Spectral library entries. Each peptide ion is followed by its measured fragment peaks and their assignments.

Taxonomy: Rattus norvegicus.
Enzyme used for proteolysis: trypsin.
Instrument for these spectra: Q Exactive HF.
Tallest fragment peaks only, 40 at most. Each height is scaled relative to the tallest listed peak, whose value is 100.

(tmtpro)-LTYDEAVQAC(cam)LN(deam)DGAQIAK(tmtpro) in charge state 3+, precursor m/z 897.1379
120.081 / 25
138.055 / 5
228.134 / 5 "internal VQ"
230.170 / 8
245.077 / 5 "internal DE"
305.214 / 7 "tag ion"
323.225 / 12
374.236 / 7
418.298 / 11 "b1"
451.320 / 34 "y1"
465.245 / 9
519.346 / 9 "b2"
522.357 / 54 "y2"
635.441 / 28 "y3"
682.409 / 13 "b3"
691.340 / 8
707.335 / 5
746.473 / 7 "y4-NH3"
762.378 / 15
763.500 / 16 "y4"
778.372 / 12
797.436 / 33 "b4"
834.537 / 5 "y5"
875.461 / 10
891.455 / 7 "parent-NH3³⁺"
891.558 / 19 "y6"
926.479 / 52 "b5"
969.522 / 6 "a6"
979.506 / 5 "b6-H2O"
997.516 / 100 "b6"
1006.586 / 6 "y7"
1068.591 / 5 "a7"
1096.585 / 64 "b7"
1121.612 / 24 "y8"
1224.644 / 22 "b8"
1234.698 / 9 "y9"
1295.681 / 21 "b9"
1394.726 / 5 "y10"
1455.712 / 5 "b10"
1793.001 / 10
Match confidence: 99%